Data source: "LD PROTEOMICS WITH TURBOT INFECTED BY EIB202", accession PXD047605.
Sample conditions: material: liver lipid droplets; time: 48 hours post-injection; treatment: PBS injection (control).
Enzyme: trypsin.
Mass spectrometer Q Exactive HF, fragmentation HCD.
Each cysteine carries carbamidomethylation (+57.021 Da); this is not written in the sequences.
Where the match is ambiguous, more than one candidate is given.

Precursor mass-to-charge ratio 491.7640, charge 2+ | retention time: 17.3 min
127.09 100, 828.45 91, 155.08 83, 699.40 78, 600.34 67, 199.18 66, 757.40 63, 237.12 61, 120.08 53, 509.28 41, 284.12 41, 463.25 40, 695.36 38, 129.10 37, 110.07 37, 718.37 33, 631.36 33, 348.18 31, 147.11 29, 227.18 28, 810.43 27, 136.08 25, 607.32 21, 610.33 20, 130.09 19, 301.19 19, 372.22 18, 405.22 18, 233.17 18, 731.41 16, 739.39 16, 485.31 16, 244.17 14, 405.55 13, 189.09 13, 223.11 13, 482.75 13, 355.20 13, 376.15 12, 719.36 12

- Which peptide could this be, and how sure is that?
  GPEVDIAGPK
Conf.: confident
Could also be: none close

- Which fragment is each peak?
  147.11: y1
244.17: y2
301.19: y3
372.22: y4
485.31: y5
600.34: y6
699.40: y7
828.45: y8
463.25: y9(2+)
155.08: b2
284.12: b3
129.10: y1-18
130.09: y1-17
355.20: y4-17
810.43: y8-18
127.09: a2

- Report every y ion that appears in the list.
  y1, y2, y3, y4, y5, y6, y7, y8 and y9.

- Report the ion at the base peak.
  The ion a2 accounts for m/z 127.09: the first 2 residues (GP), charge 1+, minus CO.

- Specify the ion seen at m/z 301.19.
  The m/z 301.19 peak is y3, meaning the last 3 residues (GPK), charge 1+.